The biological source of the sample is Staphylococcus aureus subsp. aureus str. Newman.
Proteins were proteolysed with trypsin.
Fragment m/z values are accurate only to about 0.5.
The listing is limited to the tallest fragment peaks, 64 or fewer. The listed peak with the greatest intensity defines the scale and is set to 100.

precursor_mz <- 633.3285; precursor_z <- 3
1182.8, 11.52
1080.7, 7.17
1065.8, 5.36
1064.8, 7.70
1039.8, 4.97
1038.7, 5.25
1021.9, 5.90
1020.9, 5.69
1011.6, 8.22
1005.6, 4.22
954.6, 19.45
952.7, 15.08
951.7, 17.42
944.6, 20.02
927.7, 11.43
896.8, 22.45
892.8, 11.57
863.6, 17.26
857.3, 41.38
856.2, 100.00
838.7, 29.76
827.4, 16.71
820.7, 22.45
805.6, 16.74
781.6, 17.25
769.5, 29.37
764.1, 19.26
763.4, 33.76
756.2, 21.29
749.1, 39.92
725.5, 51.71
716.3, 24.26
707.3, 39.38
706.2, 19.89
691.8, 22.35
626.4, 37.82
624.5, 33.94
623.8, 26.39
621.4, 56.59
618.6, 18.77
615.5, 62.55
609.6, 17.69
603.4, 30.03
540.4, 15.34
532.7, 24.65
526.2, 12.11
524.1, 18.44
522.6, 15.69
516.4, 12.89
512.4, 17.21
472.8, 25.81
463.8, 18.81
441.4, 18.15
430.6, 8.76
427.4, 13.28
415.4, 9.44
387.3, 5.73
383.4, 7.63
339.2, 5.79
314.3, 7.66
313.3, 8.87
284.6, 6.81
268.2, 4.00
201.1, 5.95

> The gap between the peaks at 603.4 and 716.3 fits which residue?
The observed gap, 112.9, agrees with the residue mass of leucine or isoleucine (L/I), 113.1.

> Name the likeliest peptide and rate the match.
IANYIHELPMISETTR(+10)
Confidence: secure, 99%

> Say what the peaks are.
* 268.2 = y2-H2O+
* 387.3 = y3+
* 463.8 = y8-H2O++
* 472.8 = y8++
* 516.4 = y4+
* 526.2 = b9++
* 603.4 = y5+
* 691.8 = b12++
* 716.3 = y6+
* 944.6 = y8+
* 954.6 = b8+
* 1182.8 = b10+

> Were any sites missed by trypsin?
Count: 0.

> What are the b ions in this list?
b8, b9, b10 and b12.

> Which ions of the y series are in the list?
y3, y4, y5, y6 and y8.